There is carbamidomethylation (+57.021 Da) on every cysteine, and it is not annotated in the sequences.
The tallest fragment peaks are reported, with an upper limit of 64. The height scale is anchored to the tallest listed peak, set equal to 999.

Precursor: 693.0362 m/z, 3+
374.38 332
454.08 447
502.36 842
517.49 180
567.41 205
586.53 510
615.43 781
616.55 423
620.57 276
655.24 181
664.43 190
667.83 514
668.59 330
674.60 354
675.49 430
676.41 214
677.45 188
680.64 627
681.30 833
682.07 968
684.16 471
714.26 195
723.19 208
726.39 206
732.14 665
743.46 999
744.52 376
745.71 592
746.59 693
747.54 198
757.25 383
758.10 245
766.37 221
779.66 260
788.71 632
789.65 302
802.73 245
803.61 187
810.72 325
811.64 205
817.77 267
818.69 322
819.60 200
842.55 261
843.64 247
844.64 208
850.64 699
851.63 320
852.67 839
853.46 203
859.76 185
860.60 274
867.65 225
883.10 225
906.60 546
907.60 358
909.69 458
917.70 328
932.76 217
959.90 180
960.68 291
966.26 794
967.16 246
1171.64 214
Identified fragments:
y3+ 374.38
y4+ 502.36
y5+ 615.43
y7+ 906.60
b7+ 842.55
b10+ 1171.64
b10++ 586.53
b12++ 732.14
b13++ 788.71
b14++ 852.67
b15++ 909.69
b16++ 966.26
b13-H2O++ 779.66
y11++ or b11++ 667.83
b6-NH3+ or y6-NH3+ 726.39
y6+ or b6+ 743.46
y7+ isotope 907.60
Potential peptides:
1. KIGEEWVTDLYQLQNLK, 0.99
Modified residues: none
Elemental formula: C95H149N23O29
Calculated monoisotopic mass: 2076.0892 Da
Intensity explained: 38%
Cleavages seen: 7 of 16
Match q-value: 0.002
Neutral mass: 2076.087 Da
Termini: one end was not made by the enzyme

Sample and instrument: Source species: Magallana gigas. Sample details: material: gill mitochondria; extract: phosphoprotein-enriched mitochondrial proteins. Proteolysis was carried out with trypsin. Fragment m/z values are accurate only to about 0.5.